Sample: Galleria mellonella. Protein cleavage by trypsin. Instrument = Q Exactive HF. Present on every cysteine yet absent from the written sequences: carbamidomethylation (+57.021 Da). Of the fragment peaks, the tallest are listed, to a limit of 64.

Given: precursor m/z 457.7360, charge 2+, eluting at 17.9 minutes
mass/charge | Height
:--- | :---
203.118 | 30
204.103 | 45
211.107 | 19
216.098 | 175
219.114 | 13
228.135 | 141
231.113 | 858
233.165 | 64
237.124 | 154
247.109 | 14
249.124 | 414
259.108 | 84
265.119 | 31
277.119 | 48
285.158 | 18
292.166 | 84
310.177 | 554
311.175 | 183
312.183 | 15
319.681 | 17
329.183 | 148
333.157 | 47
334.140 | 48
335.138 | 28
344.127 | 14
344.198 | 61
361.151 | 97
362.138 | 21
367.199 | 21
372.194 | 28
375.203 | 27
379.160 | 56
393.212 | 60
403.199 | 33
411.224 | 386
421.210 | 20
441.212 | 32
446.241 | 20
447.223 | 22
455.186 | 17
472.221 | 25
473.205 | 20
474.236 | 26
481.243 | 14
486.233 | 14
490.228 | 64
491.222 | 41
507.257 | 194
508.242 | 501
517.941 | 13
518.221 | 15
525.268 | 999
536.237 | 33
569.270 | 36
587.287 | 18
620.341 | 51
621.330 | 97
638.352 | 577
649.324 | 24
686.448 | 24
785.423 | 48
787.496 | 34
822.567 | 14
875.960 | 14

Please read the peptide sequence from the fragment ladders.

Precursor: m/z 457.7360; charge: 2+; neutral mass: 913.457 Da.

Reading the y ions from the C-terminus, with water plus a proton (19.018) as the start:
y2 310.177: +291.159 = a gap that fits K + Y (order open)
y3 411.224: +101.047 = T
y4 525.268: +114.044 = N
y5 638.352: +113.084 = L/I
y6 785.423: +147.071 = F
Whole peptide (MH+) minus the last y ion: 129.04 = E

That gives EFLNT<291.159>; these steps do not settle the rest. L is written for L/I.

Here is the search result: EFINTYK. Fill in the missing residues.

YK weighs 291.158, for the gap of 291.159.
Whole peptide: calculated 913.455 Da, measured 913.457.

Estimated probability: 99%
Peak assignments: NT internal 216.098 | IN internal 228.135 | TY-28 internal 237.124 | TY-18 internal 247.109 | a2 249.124 | b2-18 259.108 | TY internal 265.119 | b2 277.119 | y2-18 292.166 | y2 310.177 | y5^2+ 319.681 | INT internal 329.183 | NTY-18 internal 361.151 | b3-18 372.194 | FIN internal 375.203 | NTY internal 379.160 | y6^2+ 393.212 | y3 411.224 | b4-18 486.233 | y4-18 507.257 | y4-17 508.242 | y4 525.268 | b5-18 587.287 | y5-18 620.341 | y5-17 621.330 | y5 638.352 | y6 785.423